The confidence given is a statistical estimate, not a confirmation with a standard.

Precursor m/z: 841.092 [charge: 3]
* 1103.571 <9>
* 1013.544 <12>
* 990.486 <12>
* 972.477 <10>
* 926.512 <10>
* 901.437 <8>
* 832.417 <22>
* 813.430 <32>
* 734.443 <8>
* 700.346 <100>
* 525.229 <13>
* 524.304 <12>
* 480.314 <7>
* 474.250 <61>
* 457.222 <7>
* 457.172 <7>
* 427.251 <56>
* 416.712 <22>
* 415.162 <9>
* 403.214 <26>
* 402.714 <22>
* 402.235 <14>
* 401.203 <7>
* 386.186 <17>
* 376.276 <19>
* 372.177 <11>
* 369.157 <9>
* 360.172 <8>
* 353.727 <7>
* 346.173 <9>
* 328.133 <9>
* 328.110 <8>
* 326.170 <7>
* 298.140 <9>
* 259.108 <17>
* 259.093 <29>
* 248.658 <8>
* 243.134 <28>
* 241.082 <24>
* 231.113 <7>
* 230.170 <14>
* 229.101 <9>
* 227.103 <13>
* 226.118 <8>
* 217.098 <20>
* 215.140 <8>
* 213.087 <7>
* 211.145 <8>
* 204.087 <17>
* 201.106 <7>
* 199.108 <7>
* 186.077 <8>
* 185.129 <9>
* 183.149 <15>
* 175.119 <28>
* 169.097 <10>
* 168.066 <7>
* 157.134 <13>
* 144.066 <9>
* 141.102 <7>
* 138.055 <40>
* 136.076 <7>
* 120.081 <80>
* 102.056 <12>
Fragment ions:
175.119 → y1 +R
403.214 → y3 +PM
474.250 → y4 +A
700.346 → y6 +PE
813.430 → y7 +I
926.512 → y8 +I
1013.544 → y9 +S
525.229 → b3 +[TMT6plex]-GAS[Phospho]
832.417 → b6 +PPI
990.486 → b8 +SA
1103.571 → b9 +I
386.186 → y3-NH3
457.222 → y4-NH3
427.251 → b3-H3PO4
524.304 → b4-H3PO4
734.443 → b6-H3PO4
901.437 → b7-H2O
972.477 → b8-H2O
141.102 → int AP-CO
157.134 → int AI-CO
169.097 → int AP
183.149 → int PI-CO
185.129 → int AI
199.108 → int PE-CO
201.106 → int PM-CO
211.145 → int PI
215.140 → int IE-CO
227.103 → int PE
229.101 → int PM
241.082 → int EE-H2O
243.134 → int IE
259.093 → int EE
298.140 → int PEA
372.177 → int IEE
401.203 → int SAIE
102.056 → imm E
120.081 → imm F
230.170 → intact tag
First choice: [TMT6plex]-GAS[Phospho]PPISAIEEFSIIPEAPMR [confident]
Mods: a TMT 6/10/11-plex tag on the N-terminus and phosphorylation on S3; Calculated monoisotopic mass: 2520.2538 Da; Share of listed intensity explained: 71%; Bond coverage: 11 of 20; Measured neutral mass: 2520.254 Da

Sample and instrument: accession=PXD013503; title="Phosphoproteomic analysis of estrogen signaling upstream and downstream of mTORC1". Material from Homo sapiens was analysed. Experimental condition: strain: MCF-7; material: cells; mixed conditions: estrogen; estrogen plus rapamycin. MS used: Q Exactive.